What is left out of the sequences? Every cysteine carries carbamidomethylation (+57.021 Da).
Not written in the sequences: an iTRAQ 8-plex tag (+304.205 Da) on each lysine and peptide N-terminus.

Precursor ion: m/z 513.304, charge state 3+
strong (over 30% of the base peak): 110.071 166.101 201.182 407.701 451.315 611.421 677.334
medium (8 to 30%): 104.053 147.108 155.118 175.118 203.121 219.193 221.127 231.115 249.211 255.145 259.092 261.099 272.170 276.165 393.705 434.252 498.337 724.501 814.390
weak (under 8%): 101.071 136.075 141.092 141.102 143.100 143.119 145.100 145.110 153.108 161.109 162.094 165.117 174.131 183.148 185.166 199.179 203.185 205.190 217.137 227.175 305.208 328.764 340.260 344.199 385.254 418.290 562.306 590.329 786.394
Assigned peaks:
175.118,y1+ +R
272.170,y2+ +P
385.254,y3+ +I
498.337,y4+ +I
611.421,y5+ +I
724.501,y6+ +I
434.252,b1+ +E
562.306,b2+ +Q
677.334,b3+ +D
814.390,b4+ +H
407.701,b4++
255.145,y2-NH3+
199.179,internal II-CO
227.175,internal II
340.260,internal III
101.071,Imm-Q
110.071,Imm-H
305.208,tag ion
Proposed peptide: EQDHIIIIPR
Confidence: almost certain, 99%
Other candidates: n/a
Mods: only the fixed ones; Share of listed intensity explained: 48%; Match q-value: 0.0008; Order not shown by the fragments: none

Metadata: The proteins underwent trypsin digestion. Spectra from Q Exactive.